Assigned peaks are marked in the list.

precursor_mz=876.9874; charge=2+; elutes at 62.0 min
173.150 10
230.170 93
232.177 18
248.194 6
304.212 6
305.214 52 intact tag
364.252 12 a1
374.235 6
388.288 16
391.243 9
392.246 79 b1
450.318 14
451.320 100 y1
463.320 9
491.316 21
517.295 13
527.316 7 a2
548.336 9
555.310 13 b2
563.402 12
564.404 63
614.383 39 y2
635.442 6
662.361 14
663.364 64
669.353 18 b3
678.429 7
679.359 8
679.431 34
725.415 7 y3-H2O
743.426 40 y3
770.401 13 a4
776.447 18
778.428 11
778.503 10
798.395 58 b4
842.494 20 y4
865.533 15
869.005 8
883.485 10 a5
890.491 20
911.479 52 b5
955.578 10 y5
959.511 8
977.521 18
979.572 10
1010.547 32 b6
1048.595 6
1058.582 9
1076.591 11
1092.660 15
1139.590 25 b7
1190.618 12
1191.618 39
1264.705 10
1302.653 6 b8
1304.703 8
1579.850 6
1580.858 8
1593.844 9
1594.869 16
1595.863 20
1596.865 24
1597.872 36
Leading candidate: (tmtpro)-SYNELVEYK(tmtpro)
Certainty: very high, 99%
Modified residues: a TMTpro tag on the N-terminus and a TMTpro tag on K9 | Cleavages seen: 8 of 8 | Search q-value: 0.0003 | Precursor neutral mass: 1751.960 Da | Order not shown by the fragments: none

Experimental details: Sample species: Arabidopsis thaliana. Sample conditions: material: seedlings; medium: MS solid medium. Cleavage enzyme: trypsin. Instrument = Q Exactive HF; fragmentation = HCD.